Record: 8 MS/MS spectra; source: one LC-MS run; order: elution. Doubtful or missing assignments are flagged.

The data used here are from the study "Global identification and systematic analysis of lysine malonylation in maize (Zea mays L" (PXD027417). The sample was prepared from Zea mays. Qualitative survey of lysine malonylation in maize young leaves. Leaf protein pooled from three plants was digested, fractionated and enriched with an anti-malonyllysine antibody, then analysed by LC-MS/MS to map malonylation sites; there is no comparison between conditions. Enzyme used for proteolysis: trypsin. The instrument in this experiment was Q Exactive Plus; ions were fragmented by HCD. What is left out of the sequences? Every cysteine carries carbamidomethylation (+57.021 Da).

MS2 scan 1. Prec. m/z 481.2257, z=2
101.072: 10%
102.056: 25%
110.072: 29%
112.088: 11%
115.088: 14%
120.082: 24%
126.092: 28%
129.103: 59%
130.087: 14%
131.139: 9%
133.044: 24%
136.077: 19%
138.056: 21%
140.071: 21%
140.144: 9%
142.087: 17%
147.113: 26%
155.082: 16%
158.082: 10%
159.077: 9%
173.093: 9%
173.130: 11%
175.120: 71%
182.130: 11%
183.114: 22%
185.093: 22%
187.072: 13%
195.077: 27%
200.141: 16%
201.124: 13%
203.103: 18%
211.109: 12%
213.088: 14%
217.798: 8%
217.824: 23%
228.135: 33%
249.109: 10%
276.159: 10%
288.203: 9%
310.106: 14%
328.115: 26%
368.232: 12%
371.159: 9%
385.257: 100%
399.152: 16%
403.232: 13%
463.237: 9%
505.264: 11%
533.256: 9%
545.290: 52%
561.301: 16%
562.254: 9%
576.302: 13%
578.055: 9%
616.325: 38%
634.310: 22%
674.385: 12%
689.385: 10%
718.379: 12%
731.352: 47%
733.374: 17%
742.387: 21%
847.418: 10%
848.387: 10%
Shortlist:
1. ETDACPIR (0.98)
Modified residues: only the fixed ones
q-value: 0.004
Peak identities:
101.072: 10% none
102.056: 25% a1
110.072: 29% none
112.088: 11% immonium R-NH3
115.088: 14% none
120.082: 24% none
126.092: 28% none
129.103: 59% none
130.087: 14% none
131.139: 9% none
133.044: 24% immonium C(cam)
136.077: 19% none
138.056: 21% none
140.071: 21% none
140.144: 9% none
142.087: 17% none
147.113: 26% none
155.082: 16% none
158.082: 10% none
159.077: 9% none
173.093: 9% none
173.130: 11% none
175.120: 71% y1
182.130: 11% none
183.114: 22% none
185.093: 22% none
187.072: 13% none
195.077: 27% none
200.141: 16% none
201.124: 13% none
203.103: 18% a2
211.109: 12% none
213.088: 14% b2-H2O
217.798: 8% none
217.824: 23% none
228.135: 33% none
249.109: 10% none
276.159: 10% none
288.203: 9% y2
310.106: 14% none
328.115: 26% b3-H2O
368.232: 12% y3-NH3
371.159: 9% none
385.257: 100% y3
399.152: 16% b4-H2O
403.232: 13% none
463.237: 9% none
505.264: 11% none
533.256: 9% none
545.290: 52% y4
561.301: 16% none
562.254: 9% none
576.302: 13% none
578.055: 9% none
616.325: 38% y5
634.310: 22% none
674.385: 12% none
689.385: 10% none
718.379: 12% none
731.352: 47% y6
733.374: 17% none
742.387: 21% none
847.418: 10% none
848.387: 10% none

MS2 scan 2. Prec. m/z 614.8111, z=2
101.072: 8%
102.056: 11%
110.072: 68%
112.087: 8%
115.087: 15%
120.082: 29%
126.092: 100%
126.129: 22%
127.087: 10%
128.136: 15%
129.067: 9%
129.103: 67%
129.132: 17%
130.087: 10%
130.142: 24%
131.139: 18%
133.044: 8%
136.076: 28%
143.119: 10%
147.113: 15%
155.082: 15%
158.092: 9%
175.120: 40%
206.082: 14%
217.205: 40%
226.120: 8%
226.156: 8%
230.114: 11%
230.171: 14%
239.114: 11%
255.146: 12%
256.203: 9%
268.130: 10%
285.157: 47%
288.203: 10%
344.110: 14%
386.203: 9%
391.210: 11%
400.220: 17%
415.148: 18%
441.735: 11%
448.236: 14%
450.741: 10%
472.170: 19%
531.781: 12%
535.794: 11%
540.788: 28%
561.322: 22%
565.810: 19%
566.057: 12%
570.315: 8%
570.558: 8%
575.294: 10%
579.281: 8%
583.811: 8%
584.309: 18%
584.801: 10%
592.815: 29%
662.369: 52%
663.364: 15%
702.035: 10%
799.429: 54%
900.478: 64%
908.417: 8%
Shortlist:
1. NK(mal)THTLCIR (0.99)
Modified residues: malonylation on K2
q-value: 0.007
Peak identities:
101.072: 8% none
102.056: 11% none
110.072: 68% immonium H
112.087: 8% immonium R-NH3
115.087: 15% none
120.082: 29% none
126.092: 100% none
126.129: 22% none
127.087: 10% none
128.136: 15% none
129.067: 9% none
129.103: 67% none
129.132: 17% none
130.087: 10% none
130.142: 24% none
131.139: 18% none
133.044: 8% immonium C(cam)
136.076: 28% none
143.119: 10% none
147.113: 15% none
155.082: 15% none
158.092: 9% y1-NH3
175.120: 40% y1
206.082: 14% none
217.205: 40% none
226.120: 8% none
226.156: 8% none
230.114: 11% none
230.171: 14% none
239.114: 11% none
255.146: 12% none
256.203: 9% none
268.130: 10% none
285.157: 47% none
288.203: 10% y2
344.110: 14% none
386.203: 9% none
391.210: 11% none
400.220: 17% y6++
415.148: 18% none
441.735: 11% y7-H2O++
448.236: 14% y3
450.741: 10% y7++
472.170: 19% none
531.781: 12% none
535.794: 11% none
540.788: 28% none
561.322: 22% y4
565.810: 19% none
566.057: 12% none
570.315: 8% none
570.558: 8% none
575.294: 10% none
579.281: 8% none
583.811: 8% none
584.309: 18% none
584.801: 10% none
592.815: 29% none
662.369: 52% y5
663.364: 15% y5 iso1
702.035: 10% none
799.429: 54% y6
900.478: 64% y7
908.417: 8% none

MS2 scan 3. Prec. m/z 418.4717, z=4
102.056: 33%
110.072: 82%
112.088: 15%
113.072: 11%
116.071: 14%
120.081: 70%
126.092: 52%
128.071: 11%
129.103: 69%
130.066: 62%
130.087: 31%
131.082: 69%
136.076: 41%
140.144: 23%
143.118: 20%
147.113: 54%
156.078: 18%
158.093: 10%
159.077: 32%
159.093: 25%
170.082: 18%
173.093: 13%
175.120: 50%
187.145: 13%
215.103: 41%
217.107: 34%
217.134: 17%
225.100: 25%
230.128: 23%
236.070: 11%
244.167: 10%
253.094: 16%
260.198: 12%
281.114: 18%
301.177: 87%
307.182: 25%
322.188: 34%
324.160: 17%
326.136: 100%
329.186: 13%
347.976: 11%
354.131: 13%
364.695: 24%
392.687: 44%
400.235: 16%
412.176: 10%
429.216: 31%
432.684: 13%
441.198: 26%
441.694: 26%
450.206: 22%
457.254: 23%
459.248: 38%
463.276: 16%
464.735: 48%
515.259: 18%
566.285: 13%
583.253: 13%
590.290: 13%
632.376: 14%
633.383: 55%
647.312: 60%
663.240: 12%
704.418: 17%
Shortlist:
1. KLK(mal)WTAEDRPAGGR (0.70)
2. K(mal)LKWTAEDRPAGGR (0.25)
The peaks do not settle the modification site.
Peak identities (first sequence):
102.056: 33% immonium E
110.072: 82% none
112.088: 15% immonium R-NH3
113.072: 11% none
116.071: 14% none
120.081: 70% none
126.092: 52% none
128.071: 11% none
129.103: 69% none
130.066: 62% none
130.087: 31% none
131.082: 69% none
136.076: 41% none
140.144: 23% none
143.118: 20% none
147.113: 54% none
156.078: 18% none
158.093: 10% y1-NH3
159.077: 32% none
159.093: 25% immonium W
170.082: 18% none
173.093: 13% none
175.120: 50% y1
187.145: 13% none
215.103: 41% none
217.107: 34% none
217.134: 17% none
225.100: 25% none
230.128: 23% none
236.070: 11% none
244.167: 10% none
253.094: 16% none
260.198: 12% none
281.114: 18% none
301.177: 87% none
307.182: 25% y6++
322.188: 34% none
324.160: 17% none
326.136: 100% none
329.186: 13% none
347.976: 11% none
354.131: 13% none
364.695: 24% y7++
392.687: 44% none
400.235: 16% none
412.176: 10% none
429.216: 31% y8++
432.684: 13% none
441.198: 26% none
441.694: 26% none
450.206: 22% none
457.254: 23% y5
459.248: 38% none
463.276: 16% none
464.735: 48% y9++
515.259: 18% y10++
566.285: 13% none
583.253: 13% none
590.290: 13% none
632.376: 14% none
633.383: 55% none
647.312: 60% none
663.240: 12% none
704.418: 17% none

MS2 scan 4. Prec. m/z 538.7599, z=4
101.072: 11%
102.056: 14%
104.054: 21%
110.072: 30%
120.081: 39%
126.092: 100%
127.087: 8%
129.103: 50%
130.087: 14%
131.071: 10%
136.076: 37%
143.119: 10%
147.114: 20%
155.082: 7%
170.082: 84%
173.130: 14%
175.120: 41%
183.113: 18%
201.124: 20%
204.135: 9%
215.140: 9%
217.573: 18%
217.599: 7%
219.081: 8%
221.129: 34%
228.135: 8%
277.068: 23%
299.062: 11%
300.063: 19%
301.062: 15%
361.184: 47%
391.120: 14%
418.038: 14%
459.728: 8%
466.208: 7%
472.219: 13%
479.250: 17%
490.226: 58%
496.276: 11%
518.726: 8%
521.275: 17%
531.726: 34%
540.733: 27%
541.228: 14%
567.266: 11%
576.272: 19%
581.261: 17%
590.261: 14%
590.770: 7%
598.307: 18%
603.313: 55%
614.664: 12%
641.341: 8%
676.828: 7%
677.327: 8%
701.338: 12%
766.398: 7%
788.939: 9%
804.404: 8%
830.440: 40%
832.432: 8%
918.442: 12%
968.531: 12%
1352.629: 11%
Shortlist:
1. MSGGDHIHSGTVVGK(mal)LEGER (0.90)
Modified residues: malonylation on K15
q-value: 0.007
Peak identities:
101.072: 11% none
102.056: 14% immonium E
104.054: 21% immonium M
110.072: 30% immonium H
120.081: 39% none
126.092: 100% none
127.087: 8% none
129.103: 50% none
130.087: 14% none
131.071: 10% none
136.076: 37% none
143.119: 10% none
147.114: 20% none
155.082: 7% none
170.082: 84% none
173.130: 14% none
175.120: 41% y1
183.113: 18% none
201.124: 20% none
204.135: 9% none
215.140: 9% none
217.573: 18% none
217.599: 7% none
219.081: 8% b2
221.129: 34% none
228.135: 8% none
277.068: 23% none
299.062: 11% none
300.063: 19% none
301.062: 15% none
361.184: 47% y3
391.120: 14% none
418.038: 14% none
459.728: 8% none
466.208: 7% none
472.219: 13% y4-H2O
479.250: 17% none
490.226: 58% y4
496.276: 11% none
518.726: 8% none
521.275: 17% none
531.726: 34% b11-H2O++
540.733: 27% b11++
541.228: 14% b11++ iso1
567.266: 11% none
576.272: 19% none
581.261: 17% b12-H2O++
590.261: 14% b12++
590.770: 7% b12++ iso1
598.307: 18% none
603.313: 55% y5
614.664: 12% none
641.341: 8% none
676.828: 7% none
677.327: 8% none
701.338: 12% none
766.398: 7% none
788.939: 9% none
804.404: 8% none
830.440: 40% none
832.432: 8% none
918.442: 12% none
968.531: 12% none
1352.629: 11% none

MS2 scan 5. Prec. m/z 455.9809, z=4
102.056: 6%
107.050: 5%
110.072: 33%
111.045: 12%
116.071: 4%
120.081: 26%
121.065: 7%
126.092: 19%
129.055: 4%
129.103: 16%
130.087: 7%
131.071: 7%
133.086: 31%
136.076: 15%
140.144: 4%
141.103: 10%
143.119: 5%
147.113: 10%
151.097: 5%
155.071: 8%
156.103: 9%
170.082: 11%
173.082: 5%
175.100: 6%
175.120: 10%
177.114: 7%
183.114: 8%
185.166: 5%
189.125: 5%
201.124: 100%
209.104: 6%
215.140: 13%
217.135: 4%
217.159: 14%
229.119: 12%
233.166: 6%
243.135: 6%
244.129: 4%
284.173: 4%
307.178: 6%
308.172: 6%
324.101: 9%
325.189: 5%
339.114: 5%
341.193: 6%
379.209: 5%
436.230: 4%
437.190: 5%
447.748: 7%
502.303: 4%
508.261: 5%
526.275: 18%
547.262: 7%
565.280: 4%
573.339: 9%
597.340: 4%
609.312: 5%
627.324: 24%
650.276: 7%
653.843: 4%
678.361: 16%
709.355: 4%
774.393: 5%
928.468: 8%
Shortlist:
1. DILEAHK(mal)GPFTGQGHK (0.99)
Modified residues: malonylation on K7
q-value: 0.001
Peak identities:
102.056: 6% immonium E
107.050: 5% none
110.072: 33% immonium H
111.045: 12% none
116.071: 4% none
120.081: 26% immonium F
121.065: 7% none
126.092: 19% none
129.055: 4% none
129.103: 16% y1-H2O
130.087: 7% y1-NH3
131.071: 7% none
133.086: 31% none
136.076: 15% none
140.144: 4% none
141.103: 10% none
143.119: 5% none
147.113: 10% y1
151.097: 5% none
155.071: 8% none
156.103: 9% none
170.082: 11% none
173.082: 5% none
175.100: 6% none
175.120: 10% none
177.114: 7% none
183.114: 8% none
185.166: 5% none
189.125: 5% none
201.124: 100% a2
209.104: 6% internal-AH
215.140: 13% internal-LE-CO
217.135: 4% none
217.159: 14% none
229.119: 12% b2
233.166: 6% none
243.135: 6% internal-LE
244.129: 4% none
284.173: 4% y2
307.178: 6% none
308.172: 6% none
324.101: 9% none
325.189: 5% none
339.114: 5% none
341.193: 6% y3
379.209: 5% none
436.230: 4% y8++
437.190: 5% none
447.748: 7% none
502.303: 4% none
508.261: 5% none
526.275: 18% y5
547.262: 7% none
565.280: 4% none
573.339: 9% none
597.340: 4% none
609.312: 5% y6-H2O
627.324: 24% y6
650.276: 7% none
653.843: 4% none
678.361: 16% none
709.355: 4% none
774.393: 5% y7
928.468: 8% y9

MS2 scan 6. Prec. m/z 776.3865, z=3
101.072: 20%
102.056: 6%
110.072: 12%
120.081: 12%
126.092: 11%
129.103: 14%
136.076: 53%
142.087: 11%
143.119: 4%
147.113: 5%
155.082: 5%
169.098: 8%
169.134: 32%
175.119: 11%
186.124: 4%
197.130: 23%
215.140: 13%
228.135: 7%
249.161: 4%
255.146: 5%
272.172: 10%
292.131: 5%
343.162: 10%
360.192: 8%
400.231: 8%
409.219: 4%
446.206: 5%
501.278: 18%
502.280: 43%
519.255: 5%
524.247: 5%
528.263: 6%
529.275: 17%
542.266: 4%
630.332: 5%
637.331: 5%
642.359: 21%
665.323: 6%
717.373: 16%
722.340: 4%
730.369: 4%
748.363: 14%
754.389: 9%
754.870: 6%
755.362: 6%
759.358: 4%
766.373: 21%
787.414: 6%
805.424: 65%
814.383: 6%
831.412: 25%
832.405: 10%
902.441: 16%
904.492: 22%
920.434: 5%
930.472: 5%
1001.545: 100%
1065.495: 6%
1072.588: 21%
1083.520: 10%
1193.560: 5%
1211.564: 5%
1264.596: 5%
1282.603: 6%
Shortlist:
1. ELDK(mal)HTPGYQAPVYIEQPR (0.98)
Modified residues: malonylation on K4
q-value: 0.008
Peak identities:
101.072: 20% immonium Q
102.056: 6% a1
110.072: 12% immonium H
120.081: 12% none
126.092: 11% none
129.103: 14% none
136.076: 53% immonium Y
142.087: 11% none
143.119: 4% none
147.113: 5% none
155.082: 5% internal-PG
169.098: 8% internal-AP
169.134: 32% internal-PV-CO
175.119: 11% y1
186.124: 4% none
197.130: 23% internal-PV
215.140: 13% a2
228.135: 7% none
249.161: 4% none
255.146: 5% y2-NH3
272.172: 10% y2
292.131: 5% internal-YQ
343.162: 10% none
360.192: 8% internal-PVY
400.231: 8% y3
409.219: 4% none
446.206: 5% internal-PGYQ
501.278: 18% y8++
502.280: 43% none
519.255: 5% none
524.247: 5% none
528.263: 6% none
529.275: 17% y4
542.266: 4% none
630.332: 5% none
637.331: 5% none
642.359: 21% y5
665.323: 6% none
717.373: 16% none
722.340: 4% none
730.369: 4% internal-PVYIEQ
748.363: 14% none
754.389: 9% none
754.870: 6% none
755.362: 6% none
759.358: 4% none
766.373: 21% none
787.414: 6% y6-H2O
805.424: 65% y6
814.383: 6% none
831.412: 25% none
832.405: 10% none
902.441: 16% none
904.492: 22% y7
920.434: 5% none
930.472: 5% none
1001.545: 100% y8
1065.495: 6% none
1072.588: 21% y9
1083.520: 10% none
1193.560: 5% none
1211.564: 5% none
1264.596: 5% none
1282.603: 6% none

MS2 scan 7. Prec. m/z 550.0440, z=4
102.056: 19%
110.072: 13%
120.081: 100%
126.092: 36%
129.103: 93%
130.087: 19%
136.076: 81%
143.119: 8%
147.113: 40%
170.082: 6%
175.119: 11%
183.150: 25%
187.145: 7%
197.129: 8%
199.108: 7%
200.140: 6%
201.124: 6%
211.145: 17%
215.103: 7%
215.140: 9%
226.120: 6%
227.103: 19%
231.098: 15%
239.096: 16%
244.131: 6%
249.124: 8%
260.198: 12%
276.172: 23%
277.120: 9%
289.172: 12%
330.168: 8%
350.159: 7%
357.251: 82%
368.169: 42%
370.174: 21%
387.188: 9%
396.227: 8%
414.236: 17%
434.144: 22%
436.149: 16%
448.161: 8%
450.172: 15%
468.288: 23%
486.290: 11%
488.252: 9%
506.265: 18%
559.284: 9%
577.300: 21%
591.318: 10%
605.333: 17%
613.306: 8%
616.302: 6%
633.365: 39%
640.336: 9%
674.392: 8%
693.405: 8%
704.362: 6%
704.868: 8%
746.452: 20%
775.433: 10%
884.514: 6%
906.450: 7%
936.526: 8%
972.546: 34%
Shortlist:
1. FKTEVYDKK(mal)PELFEPLK (0.55)
2. FKTEVYDK(mal)KPELFEPLK (0.45)
The peaks do not settle the modification site.
Peak identities (first sequence):
102.056: 19% immonium E
110.072: 13% none
120.081: 100% immonium F
126.092: 36% none
129.103: 93% y1-H2O
130.087: 19% y1-NH3
136.076: 81% immonium Y
143.119: 8% none
147.113: 40% y1
170.082: 6% none
175.119: 11% none
183.150: 25% internal-PL-CO
187.145: 7% none
197.129: 8% none
199.108: 7% internal-PE-CO
200.140: 6% none
201.124: 6% none
211.145: 17% internal-PL
215.103: 7% none
215.140: 9% none
226.120: 6% none
227.103: 19% internal-PE
231.098: 15% internal-TE
239.096: 16% none
244.131: 6% internal-DK
249.124: 8% internal-FE-CO
260.198: 12% y2
276.172: 23% b2
277.120: 9% internal-FE
289.172: 12% none
330.168: 8% internal-TEV
350.159: 7% none
357.251: 82% y3
368.169: 42% none
370.174: 21% none
387.188: 9% none
396.227: 8% none
414.236: 17% none
434.144: 22% none
436.149: 16% none
448.161: 8% none
450.172: 15% none
468.288: 23% y4-H2O
486.290: 11% y4
488.252: 9% b4-H2O
506.265: 18% b4
559.284: 9% none
577.300: 21% none
591.318: 10% none
605.333: 17% b5
613.306: 8% b9++
616.302: 6% internal-PELFE
633.365: 39% y5
640.336: 9% none
674.392: 8% none
693.405: 8% none
704.362: 6% none
704.868: 8% none
746.452: 20% y6
775.433: 10% none
884.514: 6% none
906.450: 7% none
936.526: 8% none
972.546: 34% y8

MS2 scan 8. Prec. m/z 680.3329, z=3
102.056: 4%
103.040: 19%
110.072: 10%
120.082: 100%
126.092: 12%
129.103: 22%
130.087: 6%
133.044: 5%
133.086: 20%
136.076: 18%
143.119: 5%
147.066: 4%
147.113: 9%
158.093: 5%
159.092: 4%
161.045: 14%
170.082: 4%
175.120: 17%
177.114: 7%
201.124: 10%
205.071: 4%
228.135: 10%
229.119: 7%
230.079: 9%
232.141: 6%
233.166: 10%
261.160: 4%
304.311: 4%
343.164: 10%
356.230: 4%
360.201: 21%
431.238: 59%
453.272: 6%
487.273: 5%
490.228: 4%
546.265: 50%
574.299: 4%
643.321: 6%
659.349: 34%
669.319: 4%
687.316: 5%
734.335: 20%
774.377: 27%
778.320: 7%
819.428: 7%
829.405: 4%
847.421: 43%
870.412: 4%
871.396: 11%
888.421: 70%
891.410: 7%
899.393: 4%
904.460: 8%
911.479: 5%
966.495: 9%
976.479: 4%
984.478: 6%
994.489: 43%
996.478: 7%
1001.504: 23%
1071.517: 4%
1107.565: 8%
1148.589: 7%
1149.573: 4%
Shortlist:
1. KGK(mal)MSCLFINDLDAGAGR (0.80)
2. K(mal)GKMSCLFINDLDAGAGR (0.15)
The peaks do not settle the modification site.
Peak identities (first sequence):
102.056: 4% none
103.040: 19% none
110.072: 10% none
120.082: 100% immonium F
126.092: 12% none
129.103: 22% none
130.087: 6% none
133.044: 5% immonium C(cam)
133.086: 20% none
136.076: 18% none
143.119: 5% none
147.066: 4% none
147.113: 9% none
158.093: 5% y1-NH3
159.092: 4% none
161.045: 14% none
170.082: 4% none
175.120: 17% y1
177.114: 7% none
201.124: 10% internal-DL-CO
205.071: 4% none
228.135: 10% internal-IN
229.119: 7% internal-DL
230.079: 9% internal-ND
232.141: 6% y2
233.166: 10% internal-LF-CO
261.160: 4% internal-LF
304.311: 4% none
343.164: 10% internal-IND
356.230: 4% none
360.201: 21% y4
431.238: 59% y5
453.272: 6% none
487.273: 5% none
490.228: 4% internal-FIND
546.265: 50% y6
574.299: 4% none
643.321: 6% none
659.349: 34% y7
669.319: 4% none
687.316: 5% none
734.335: 20% none
774.377: 27% y8
778.320: 7% b6
819.428: 7% none
829.405: 4% none
847.421: 43% none
870.412: 4% y9-H2O
871.396: 11% y9-NH3
888.421: 70% y9
891.410: 7% b7
899.393: 4% none
904.460: 8% none
911.479: 5% none
966.495: 9% none
976.479: 4% none
984.478: 6% y10-NH3
994.489: 43% none
996.478: 7% none
1001.504: 23% y10
1071.517: 4% none
1107.565: 8% none
1148.589: 7% none
1149.573: 4% none